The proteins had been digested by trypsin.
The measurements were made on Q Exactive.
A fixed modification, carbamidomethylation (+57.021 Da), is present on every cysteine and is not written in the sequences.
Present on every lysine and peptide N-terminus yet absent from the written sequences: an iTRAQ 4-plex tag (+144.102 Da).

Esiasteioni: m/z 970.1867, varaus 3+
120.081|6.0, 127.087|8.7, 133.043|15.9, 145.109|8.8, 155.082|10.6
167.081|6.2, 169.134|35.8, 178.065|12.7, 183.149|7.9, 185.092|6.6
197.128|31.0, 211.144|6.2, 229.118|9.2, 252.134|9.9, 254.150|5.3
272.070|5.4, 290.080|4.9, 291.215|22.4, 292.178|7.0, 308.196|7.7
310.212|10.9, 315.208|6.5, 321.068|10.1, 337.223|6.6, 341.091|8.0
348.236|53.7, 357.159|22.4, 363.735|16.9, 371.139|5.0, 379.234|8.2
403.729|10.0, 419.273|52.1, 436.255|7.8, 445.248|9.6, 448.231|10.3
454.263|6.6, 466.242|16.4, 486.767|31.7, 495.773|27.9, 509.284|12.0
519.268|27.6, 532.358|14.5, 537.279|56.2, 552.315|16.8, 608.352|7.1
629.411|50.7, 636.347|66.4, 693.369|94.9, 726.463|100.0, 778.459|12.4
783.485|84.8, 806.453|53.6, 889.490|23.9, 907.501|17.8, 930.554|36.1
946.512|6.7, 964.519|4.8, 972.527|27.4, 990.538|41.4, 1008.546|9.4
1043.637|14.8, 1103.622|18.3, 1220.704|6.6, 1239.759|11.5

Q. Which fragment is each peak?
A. 120.081 = imm. F | 127.087 = int. GP-CO | 133.043 = imm. C(cam) | 145.109 = intact tag | 155.082 = int. GP | 169.134 = int. PV-CO | 183.149 = int. PL-CO | 197.128 = int. PV | 211.144 = int. PL | 229.118 = int. VE | 252.134 = int. GPP | 272.070 = int. EC-H2O | 290.080 = int. EC | 291.215 = y1+ | 292.178 = b1+ | 308.196 = int. PPL | 310.212 = int. PVL | 315.208 = y5++ | 321.068 = int. CC | 348.236 = y2+ | 357.159 = int. CPV | 363.735 = y6++ | 379.234 = int. PPLA | 419.273 = y3+ | 436.255 = int. PPLAG | 448.231 = b3-H2O+ | 466.242 = b3+ | 509.284 = a4+ | 519.268 = b4-H2O+ | 532.358 = y4+ | 537.279 = b4+ | 608.352 = a5+ | 629.411 = y5+ | 636.347 = b5+ | 693.369 = b6+ | 726.463 = y6+ | 778.459 = a7+ | 783.485 = y7+ | 806.453 = b7+ | 889.490 = b8-H2O+ | 907.501 = b8+ | 930.554 = y8+ | 964.519 = prec-NH3+++ | 990.538 = b9-H2O+ | 1008.546 = b9+ | 1043.637 = y9+ | 1103.622 = b10-H2O+ | 1220.704 = b11+ | 1239.759 = y11+

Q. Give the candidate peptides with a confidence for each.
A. FSSAVGLTTIVECCPVLFGPPLAGK (prob. 0.99)

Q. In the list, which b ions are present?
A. b1, b3, b4, b5, b6, b7, b8, b9 and b11.

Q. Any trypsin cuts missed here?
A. Zero missed sites.

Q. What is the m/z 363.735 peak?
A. At m/z 363.735 the ion is y6++, which denotes the last 6 residues (PPLAGK), charge 2+.

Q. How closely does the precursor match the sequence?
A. Theoretical m/z = 970.1900, thus error = -3.4 ppm.